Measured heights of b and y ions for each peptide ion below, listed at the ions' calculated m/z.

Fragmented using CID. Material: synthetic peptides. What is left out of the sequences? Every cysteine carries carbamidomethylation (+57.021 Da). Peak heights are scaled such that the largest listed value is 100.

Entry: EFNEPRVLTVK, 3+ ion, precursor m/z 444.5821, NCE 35
147.113   1% y1
174.118   1% y3++
230.660   1% y4++
246.181   1% y2
277.118   1% b2
280.194   1% y5++
347.229   2% y3
358.245   1% y6++
391.161   1% b3
406.771   100% y7++
460.313   2% y4
471.293   14% y8++
493.259   1% b8++
520.204   1% b4
528.314   11% y9++
559.381   1% y5
593.317   1% b10++
601.848   1% y10++
617.257   1% b5
715.482   1% y6
773.358   1% b6
812.535   1% y7
985.510   1% b8
1086.558   1% b9

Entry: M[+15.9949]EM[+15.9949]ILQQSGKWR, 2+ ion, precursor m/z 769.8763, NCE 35
277.085   10% b2
361.198   39% y2
381.206   1% y6++
424.121   26% b3
445.236   4% y7++
489.293   10% y3
501.778   3% y8++
537.205   25% b4
546.315   29% y4
558.320   8% y9++
631.837   53% y10++
633.347   51% y5
650.289   26% b5
682.820   8% b11++
696.359   13% y11++
761.405   100% y6
778.347   6% b6
889.464   98% y7
906.406   11% b7
993.438   6% b8
1002.548   75% y8
1050.459   4% b9
1115.632   30% y9
1178.554   9% b10
1262.667   7% y10
1364.634   10% b11
1391.710   1% y11

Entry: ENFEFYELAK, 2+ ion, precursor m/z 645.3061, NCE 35
218.150   4% y2
244.093   5% b2
312.174   1% y5++
331.234   9% y3
385.708   1% y6++
391.161   4% b3
450.229   1% y7++
460.277   41% y4
520.204   3% b4
523.763   18% y8++
580.785   1% y9++
623.340   100% y5
667.272   3% b5
770.408   90% y6
830.336   2% b6
899.451   41% y7
959.378   1% b7
1046.519   23% y8
1072.462   2% b8
1143.499   3% b9
1160.562   1% y9

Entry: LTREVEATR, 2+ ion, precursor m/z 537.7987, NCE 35
175.119   24% y1
215.139   6% b2
276.167   5% y2
300.179   1% b5++
347.204   87% y3
364.701   1% b6++
371.240   19% b3
400.219   1% b7++
430.733   16% y7++
450.743   3% b8++
476.246   22% y4
481.257   14% y8++
500.283   14% b4
575.315   35% y5
599.351   14% b5
704.357   52% y6
728.394   100% b6
799.431   30% b7
860.458   1% y7
900.479   36% b8
961.506   1% y8

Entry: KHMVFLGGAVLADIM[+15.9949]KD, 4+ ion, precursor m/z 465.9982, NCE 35
133.072   1% b3+++
134.045   2% y1
166.095   1% b4+++
199.104   3% b3++
205.091   2% y3++
215.118   4% b5+++
252.812   2% b6+++
261.633   5% y4++
262.140   6% y2
266.161   2% b2
290.827   1% b8+++
314.506   2% b9+++
319.147   13% y5++
322.173   2% b5++
347.529   3% b10+++
354.665   19% y6++
378.715   4% b6++
385.223   8% b11+++
397.202   3% b3
407.226   4% b7++
408.902   64% b12+++
409.175   64% y3
411.207   14% y7++
435.736   6% b8++
447.245   69% b13+++
460.742   1% y8++
471.255   11% b9++
484.939   6% b14+++
496.260   2% y9++
496.270   2% b4
520.789   59% b10++
522.259   16% y4
533.951   10% b15+++
553.282   7% y11++
577.331   100% b11++
578.297   54% y16+++
609.824   3% y12++
612.850   17% b12++
637.286   37% y5
643.338   2% b5
670.363   40% b13++
683.358   1% y13++
708.323   19% y6
756.423   1% b6
798.412   10% y15++
800.423   5% b15++
813.444   1% b7
821.407   2% y7
864.470   1% b16++
870.465   1% b8
920.476   1% y8
941.503   1% b9
1040.571   1% b10
1105.556   1% y11

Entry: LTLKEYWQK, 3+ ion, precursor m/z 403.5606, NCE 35
147.113   1% y1
215.139   9% b2
228.663   1% b4++
231.129   1% y3++
275.171   1% y2
293.184   1% b5++
312.661   1% y4++
328.223   1% b3
374.716   1% b6++
377.182   1% y5++
441.229   2% y6++
456.318   1% b4
461.251   2% y3
467.755   1% b7++
497.771   100% y7++
531.785   1% b8++
548.295   38% y8++
585.361   1% b5
624.314   1% y4
748.424   1% b6
753.357   2% y5
881.452   1% y6
934.503   1% b7

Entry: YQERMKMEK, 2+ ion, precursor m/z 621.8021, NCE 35
276.155   18% y2
292.129   23% b2
407.196   42% y3
411.720   5% y6++
418.708   8% b6++
421.172   9% b3
476.241   12% y7++
484.228   15% b7++
535.291   15% y4
540.270   42% y8++
548.749   73% b8++
577.273   23% b4
666.331   9% y5
708.313   16% b5
822.432   26% y6
836.408   89% b6
951.475   28% y7
967.449   64% b7
1079.534   3% y8
1096.491   100% b8

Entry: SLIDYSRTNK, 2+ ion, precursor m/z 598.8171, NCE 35
201.123   20% b2
261.156   2% y2
303.172   1% y5++
314.207   5% b3
362.203   5% y3
384.704   14% y6++
418.219   1% b7++
429.234   13% b4
442.217   14% y7++
498.759   100% y8++
518.305   6% y4
555.301   11% y9++
592.298   1% b5
605.337   11% y5
679.330   1% b6
768.400   44% y6
835.431   7% b7
883.427   56% y7
936.479   5% b8
996.511   22% y8
1050.521   10% b9

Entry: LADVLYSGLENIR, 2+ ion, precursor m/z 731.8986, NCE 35
288.203   4% y2
300.155   11% b3
351.201   1% y6++
399.224   16% b4
402.246   18% y3
476.248   1% y8++
512.308   31% b5
531.289   29% y4
582.325   3% y10++
639.838   5% y11++
644.373   16% y5
675.357   45% y12++
675.371   45% b6
701.394   65% y6
762.403   21% b7
788.426   76% y7
819.425   9% b8
932.509   20% b9
951.489   100% y8
1061.551   16% b10
1064.573   43% y9
1163.642   5% y10
1175.594   5% b11
1278.669   4% y11
1288.678   12% b12
1349.706   1% y12

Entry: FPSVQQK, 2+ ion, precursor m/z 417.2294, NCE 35
147.113   2% y1
245.128   27% b2
275.171   1% y2
295.169   2% y5++
332.160   2% b3
343.695   100% y6++
403.230   6% y3
431.229   2% b4
502.298   4% y4
559.287   2% b5
589.330   65% y5
686.383   20% y6
687.346   7% b6

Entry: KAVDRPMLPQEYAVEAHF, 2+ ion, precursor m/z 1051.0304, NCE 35
299.208   1% b3
303.145   3% y2
374.182   4% y3
414.235   4% b4
503.225   5% y4
504.787   1% b9++
547.251   1% y9++
568.816   1% b10++
570.336   5% b5
602.293   4% y5
633.337   1% b11++
652.320   1% y11++
667.389   1% b6
673.330   4% y6
714.869   1% b12++
750.387   5% b13++
766.366   1% y13++
798.429   4% b7
799.922   4% b14++
836.394   8% y7
844.417   16% y14++
864.443   9% b15++
899.961   19% b16++
901.930   3% y15++
911.513   22% b8
951.464   6% y16++
965.436   2% y8
968.491   100% b17++
986.983   11% y17++
1008.566   2% b9

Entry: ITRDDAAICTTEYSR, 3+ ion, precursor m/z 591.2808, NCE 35
175.119   2% y1
213.111   1% y3++
262.151   11% y2
277.632   1% y4++
301.151   1% b5++
328.156   4% y5++
336.669   1% b6++
371.240   2% b3
372.188   8% b7++
378.680   11% y6++
425.214   48% y3
428.730   50% b8++
458.695   55% y7++
486.267   3% b4
508.745   42% b9++
515.237   50% y8++
550.756   19% y9++
554.257   46% y4
559.269   42% b10++
601.294   18% b5
609.793   18% b11++
655.305   53% y5
672.331   7% b6
674.314   26% b12++
701.301   1% y12++
743.368   97% b7
756.352   100% y6
779.352   2% y13++
799.362   13% b14++
829.876   1% y14++
856.452   55% b8
916.383   80% y7
1016.483   11% b9
1029.467   3% y8
1117.531   3% b10
1218.578   1% b11
1347.621   1% b12